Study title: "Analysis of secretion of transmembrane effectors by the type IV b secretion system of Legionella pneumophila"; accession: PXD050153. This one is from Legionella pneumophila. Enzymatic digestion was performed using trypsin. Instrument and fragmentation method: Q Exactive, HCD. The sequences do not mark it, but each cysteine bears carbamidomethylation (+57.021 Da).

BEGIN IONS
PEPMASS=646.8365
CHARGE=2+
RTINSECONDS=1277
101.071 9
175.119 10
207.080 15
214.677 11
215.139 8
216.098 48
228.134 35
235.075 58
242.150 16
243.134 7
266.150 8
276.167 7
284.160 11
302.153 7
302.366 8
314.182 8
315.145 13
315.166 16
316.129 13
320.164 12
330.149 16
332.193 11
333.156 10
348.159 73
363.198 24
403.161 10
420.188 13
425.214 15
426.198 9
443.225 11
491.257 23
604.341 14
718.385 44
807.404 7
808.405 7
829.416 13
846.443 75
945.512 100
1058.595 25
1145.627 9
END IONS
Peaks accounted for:
175.119: y1 +R
276.167: y2 +T
363.198: y3 +S
491.257: y4 +Q
604.341: y5 +L
718.385: y6 +N
846.443: y7 +Q
945.512: y8 +V
1058.595: y9 +I
1145.627: y10 +S
235.075: b2 +M[Oxidation]S
348.159: b3 +I
829.416: y7-NH3
284.160: b3-CH4SO
330.149: b3-H2O
207.080: a2
320.164: a3
216.098: int QS
228.134: int VQ
242.150: int LQ
443.225: int NLQS
101.071: imm(Q)
Best candidate: M[Oxidation]SIVQNLQSTR
Probability: 99%
Formula: C52H93N17O19S | Precursor mass error: +2.3 ppm | Matched intensity: 78% | Cleavages seen: 10 of 10 | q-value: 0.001 | Neutral mass: 1291.658 Da | Residues the ladder does not order: none